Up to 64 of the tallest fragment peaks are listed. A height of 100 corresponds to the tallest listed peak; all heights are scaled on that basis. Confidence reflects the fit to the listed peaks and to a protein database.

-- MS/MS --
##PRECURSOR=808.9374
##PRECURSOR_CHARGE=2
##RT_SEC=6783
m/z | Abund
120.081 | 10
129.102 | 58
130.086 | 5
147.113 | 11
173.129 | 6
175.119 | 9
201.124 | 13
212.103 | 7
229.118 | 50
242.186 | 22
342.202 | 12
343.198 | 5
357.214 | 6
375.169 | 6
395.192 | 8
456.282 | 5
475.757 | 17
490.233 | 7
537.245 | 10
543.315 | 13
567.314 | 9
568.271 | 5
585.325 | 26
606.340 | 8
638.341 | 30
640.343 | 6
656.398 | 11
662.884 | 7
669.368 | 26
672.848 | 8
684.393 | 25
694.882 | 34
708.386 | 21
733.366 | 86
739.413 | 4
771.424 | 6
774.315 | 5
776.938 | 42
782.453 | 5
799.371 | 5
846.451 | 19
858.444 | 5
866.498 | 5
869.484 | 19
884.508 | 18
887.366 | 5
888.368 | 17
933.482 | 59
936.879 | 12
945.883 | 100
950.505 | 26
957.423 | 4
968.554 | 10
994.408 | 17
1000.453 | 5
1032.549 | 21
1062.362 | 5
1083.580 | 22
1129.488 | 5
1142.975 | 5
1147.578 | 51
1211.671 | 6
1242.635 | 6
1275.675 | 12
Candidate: VEIKDVSLPVSM[+15.9949]QR
Probability correct: 99%
PTMs: oxidation on M12
Matched intensity: 62%
Backbone bonds with an ion: 9 of 13
Precursor neutral mass: 1615.860 Da
Stretches of unproven order: V1-E2, P9-V10, S11-Q13
Peak labels: [(175.12, "y1"), (537.25, "y4"), (733.37, "y6"), (846.45, "y7"), (933.48, "y8"), (1032.55, "y9"), (1147.58, "y10"), (1275.68, "y11"), (638.34, "y11++"), (694.88, "y12++"), (229.12, "b2"), (342.20, "b3"), (585.33, "b5"), (684.39, "b6"), (771.42, "b7"), (884.51, "b8"), (669.37, "y6-CH4SO"), (782.45, "y7-CH4SO"), (869.48, "y8-CH4SO"), (968.55, "y9-CH4SO"), (1083.58, "y10-CH4SO"), (1211.67, "y11-CH4SO"), (606.34, "y11-CH4SO++"), (662.88, "y12-CH4SO++"), (567.31, "b5-H2O"), (866.50, "b8-H2O"), (201.12, "a2"), (656.40, "a6"), (776.94, "p-CH4SO++"), (242.19, "IK internal"), (343.20, "KDV internal"), (357.21, "IKD internal"), (456.28, "IKDV internal")]
Probable second peptide in the scan: SRNDDDDEDLTRDLDDPPAEPNVQEVHK, 4+, precursor 809.36. Ions: y1 147.11, y5 640.34, y6 739.41, y8 950.51, b9 1062.36

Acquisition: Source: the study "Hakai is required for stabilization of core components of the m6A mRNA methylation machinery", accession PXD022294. Organism: Drosophila melanogaster. The sample: strain: S2R+; material: cells; genotype: control knockdown (lacZ dsRNA). The digestion used trypsin. Spectra were recorded on Q Exactive Plus using HCD fragmentation.